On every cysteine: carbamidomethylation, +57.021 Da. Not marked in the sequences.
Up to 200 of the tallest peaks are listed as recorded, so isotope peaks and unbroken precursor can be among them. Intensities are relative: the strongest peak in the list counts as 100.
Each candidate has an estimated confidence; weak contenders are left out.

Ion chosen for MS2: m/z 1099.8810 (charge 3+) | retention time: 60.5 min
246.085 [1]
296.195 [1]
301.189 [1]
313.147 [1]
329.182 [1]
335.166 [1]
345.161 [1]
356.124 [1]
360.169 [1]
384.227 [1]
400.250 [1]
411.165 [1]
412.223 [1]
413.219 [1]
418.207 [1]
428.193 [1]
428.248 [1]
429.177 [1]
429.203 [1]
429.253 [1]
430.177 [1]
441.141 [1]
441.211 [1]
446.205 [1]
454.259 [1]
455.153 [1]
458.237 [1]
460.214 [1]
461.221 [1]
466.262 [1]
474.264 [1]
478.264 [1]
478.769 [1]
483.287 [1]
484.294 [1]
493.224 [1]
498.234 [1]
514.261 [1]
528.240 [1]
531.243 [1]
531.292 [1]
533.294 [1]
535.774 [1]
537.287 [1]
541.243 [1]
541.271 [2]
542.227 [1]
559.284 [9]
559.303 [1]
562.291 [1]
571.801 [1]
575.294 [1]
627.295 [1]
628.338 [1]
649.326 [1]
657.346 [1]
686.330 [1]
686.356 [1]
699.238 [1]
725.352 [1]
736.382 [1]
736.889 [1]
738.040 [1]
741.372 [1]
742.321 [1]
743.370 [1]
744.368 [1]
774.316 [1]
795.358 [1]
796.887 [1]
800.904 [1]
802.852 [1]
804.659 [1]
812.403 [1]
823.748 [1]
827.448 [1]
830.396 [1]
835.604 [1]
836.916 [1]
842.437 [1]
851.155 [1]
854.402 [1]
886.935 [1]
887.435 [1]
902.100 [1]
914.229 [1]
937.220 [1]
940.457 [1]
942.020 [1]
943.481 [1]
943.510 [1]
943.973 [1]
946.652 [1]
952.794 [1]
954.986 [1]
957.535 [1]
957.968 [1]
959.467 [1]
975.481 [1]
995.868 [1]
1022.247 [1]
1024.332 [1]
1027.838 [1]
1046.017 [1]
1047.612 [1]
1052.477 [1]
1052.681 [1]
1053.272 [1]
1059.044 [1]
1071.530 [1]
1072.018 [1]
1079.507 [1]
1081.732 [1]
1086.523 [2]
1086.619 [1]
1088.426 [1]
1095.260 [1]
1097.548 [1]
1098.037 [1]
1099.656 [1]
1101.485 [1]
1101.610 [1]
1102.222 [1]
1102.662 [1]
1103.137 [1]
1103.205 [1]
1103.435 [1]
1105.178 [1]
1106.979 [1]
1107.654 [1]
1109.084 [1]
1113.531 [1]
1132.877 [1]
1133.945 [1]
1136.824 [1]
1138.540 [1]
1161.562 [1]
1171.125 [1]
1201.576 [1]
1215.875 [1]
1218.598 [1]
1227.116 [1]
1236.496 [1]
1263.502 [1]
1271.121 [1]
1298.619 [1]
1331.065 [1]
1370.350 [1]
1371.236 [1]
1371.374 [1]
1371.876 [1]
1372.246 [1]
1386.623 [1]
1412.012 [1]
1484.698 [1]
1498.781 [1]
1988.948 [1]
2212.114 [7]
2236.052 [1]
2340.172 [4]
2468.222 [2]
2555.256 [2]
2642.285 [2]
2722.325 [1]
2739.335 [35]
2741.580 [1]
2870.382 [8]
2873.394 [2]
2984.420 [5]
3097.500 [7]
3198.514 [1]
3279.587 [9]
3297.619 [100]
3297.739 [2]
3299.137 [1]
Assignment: VTINMPSSQQPQTITAETTQADLRPDQQAK
Confidence in the match: good, 90%
Elemental formula: C137H229N41O51S
Explained intensity: 78%
Bonds covered: 14 of 29
Neutral mass: 3296.621 Da
Residues whose order the peaks leave open: V1-T2, P11-T13, T15-D22, R24-D26, Q27-K30
Assignments: b3-H2O at 296.195, y3-NH3 at 329.182, a4 at 400.250, b4 at 428.248, y4 at 474.264, y8²⁺ at 478.264, y8²⁺ iso1 at 478.769, internal PSSQQ at 528.240, a5 at 531.292, b5 at 559.284, y10-H2O²⁺ at 562.291, b7 at 743.370, b7 iso1 at 744.368, b8 at 830.396, y7 at 842.437, y16²⁺ at 886.935, y16²⁺ iso1 at 887.435, b9-H2O at 940.457, y17²⁺ at 943.481, b10 at 1086.523, y20-H2O²⁺ at 1097.548, y20 at 2212.114, y21 at 2340.172, y22 at 2468.222, y23 at 2555.256, y24 at 2642.285, y25-NH3 at 2722.325, y25 at 2739.335, y26 at 2870.382, y27 at 2984.420, y28 at 3097.500, parent at 3297.619

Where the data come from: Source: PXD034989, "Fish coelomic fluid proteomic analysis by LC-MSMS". The digest was prepared with trypsin. Measurements were performed with timsTOF Pro as the instrument.